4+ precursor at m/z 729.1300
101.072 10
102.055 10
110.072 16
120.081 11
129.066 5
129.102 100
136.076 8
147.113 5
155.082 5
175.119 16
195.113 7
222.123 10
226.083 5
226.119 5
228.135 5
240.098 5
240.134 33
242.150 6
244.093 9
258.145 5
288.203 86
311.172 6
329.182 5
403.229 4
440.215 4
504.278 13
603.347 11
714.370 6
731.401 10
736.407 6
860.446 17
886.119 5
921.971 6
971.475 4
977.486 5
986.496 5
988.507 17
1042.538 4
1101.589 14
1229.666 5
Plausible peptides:
1) EKAENEKIQNEQLEKLQEQVTDLR isolated at M+1 | 85%
Mods: none | Formula: C122H206N36O46 | Theoretical neutral mass: 2911.4887 Da | Share of listed intensity explained: 63% | Backbone bonds with an ion: 15 of 23 | Protein: Nucleoprotein TPR (TPR, P12270) | Location: 685-708 | Residues whose order the peaks leave open: E1-K2, E4-K7, I8-Q9, N10-Q12, L13-E14
Interpreted peaks:
  288.203 y2
  240.134 b2-H2O
  860.446 y7
  988.507 y8
  175.119 y1
  1101.589 y9
  504.278 y4
  603.347 y5
  102.055 a1
  101.072 imm. Q
  731.401 y6
  244.093 int. EN
  242.150 int. IQ
  736.407 y12++
  311.172 b3-H2O
  921.971 y15++
  714.370 y6-NH3
  329.182 b3
  228.135 int. QV
  977.486 y16-NH3++
  1229.666 y10
  258.145 b2
  226.083 int. EN-H2O
  440.215 b4-H2O
  403.229 y3
  971.475 y8-NH3
  1042.538 y17++

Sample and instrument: Sample organism: Homo sapiens. The sample: material: peripheral blood mononuclear cells; treatment: untreated control; extract: nuclear proteins; method: Q Exactive LC-MS/MS. Digestion: trypsin. Fragment ions were generated by HCD.